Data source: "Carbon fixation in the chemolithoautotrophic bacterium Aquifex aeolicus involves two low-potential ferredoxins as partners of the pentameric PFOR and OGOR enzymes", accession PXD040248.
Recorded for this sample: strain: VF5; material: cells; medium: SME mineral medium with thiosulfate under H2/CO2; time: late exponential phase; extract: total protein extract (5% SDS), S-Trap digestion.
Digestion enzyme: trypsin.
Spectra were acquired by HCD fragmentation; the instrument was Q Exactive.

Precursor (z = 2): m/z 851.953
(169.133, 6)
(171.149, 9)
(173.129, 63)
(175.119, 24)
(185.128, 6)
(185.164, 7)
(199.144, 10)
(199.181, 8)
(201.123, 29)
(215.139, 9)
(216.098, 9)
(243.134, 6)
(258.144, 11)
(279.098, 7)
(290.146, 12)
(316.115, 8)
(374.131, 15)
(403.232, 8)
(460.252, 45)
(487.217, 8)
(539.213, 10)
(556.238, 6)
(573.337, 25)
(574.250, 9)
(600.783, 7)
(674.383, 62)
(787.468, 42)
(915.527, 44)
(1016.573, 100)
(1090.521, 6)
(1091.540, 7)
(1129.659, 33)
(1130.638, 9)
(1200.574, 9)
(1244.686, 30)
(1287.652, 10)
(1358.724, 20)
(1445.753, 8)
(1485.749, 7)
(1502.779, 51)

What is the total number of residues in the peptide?
Residues: 16.

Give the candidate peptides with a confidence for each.
SIGSNDLTQLTLGLDR (confidence 0.99)

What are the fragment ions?
a2 173.129 | y1 175.119 | b2 201.123 | internal LT 215.139 | b3 258.144 | y2 290.146 | internal GSND 374.131 | y3 403.232 | y4 460.252 | b6-H2O 556.238 | y5 573.337 | b6 574.250 | y6 674.383 | y7 787.468 | y8 915.527 | y9 1016.573 | y10 1129.659 | y11 1244.686 | y12 1358.724 | y13 1445.753 | y14-NH3 1485.749 | y14 1502.779